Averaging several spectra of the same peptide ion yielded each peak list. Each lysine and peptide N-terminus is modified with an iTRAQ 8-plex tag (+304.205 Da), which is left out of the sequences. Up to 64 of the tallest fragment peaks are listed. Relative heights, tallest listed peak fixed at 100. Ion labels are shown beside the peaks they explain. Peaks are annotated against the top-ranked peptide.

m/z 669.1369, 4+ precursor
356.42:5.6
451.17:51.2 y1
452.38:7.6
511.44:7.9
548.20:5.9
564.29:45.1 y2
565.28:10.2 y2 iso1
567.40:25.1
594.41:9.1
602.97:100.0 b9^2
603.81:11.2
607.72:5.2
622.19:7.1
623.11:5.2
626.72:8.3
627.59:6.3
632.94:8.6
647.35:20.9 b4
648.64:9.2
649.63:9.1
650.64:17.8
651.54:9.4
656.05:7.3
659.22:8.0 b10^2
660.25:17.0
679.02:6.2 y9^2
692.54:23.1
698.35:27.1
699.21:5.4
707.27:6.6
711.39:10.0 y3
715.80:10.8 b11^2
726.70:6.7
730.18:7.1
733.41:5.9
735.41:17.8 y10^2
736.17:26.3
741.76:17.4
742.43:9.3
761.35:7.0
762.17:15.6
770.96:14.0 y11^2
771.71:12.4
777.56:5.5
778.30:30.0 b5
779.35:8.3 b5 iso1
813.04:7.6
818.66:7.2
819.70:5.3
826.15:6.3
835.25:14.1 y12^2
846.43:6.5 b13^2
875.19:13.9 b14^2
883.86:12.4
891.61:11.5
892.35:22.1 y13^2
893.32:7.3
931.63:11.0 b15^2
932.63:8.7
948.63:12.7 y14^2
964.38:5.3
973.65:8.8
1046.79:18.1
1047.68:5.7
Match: GDGLMLNQALINFGLTFLK, 99%
Modified residues: only the fixed ones
Chemical formula: C109[13C]14H201N29[15N]2O32S
Theoretical neutral mass: 2672.5185 Da
Explained intensity: 47%
Protein: Serine--tRNA ligase, cytoplasmic (At5g27470, Q39230)
Location: 174-192
Taxon: Arabidopsis thaliana

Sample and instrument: Biological source: Arabidopsis thaliana. Fragmentation method: CID. The fragment scans are low resolution (about ±0.5 m/z).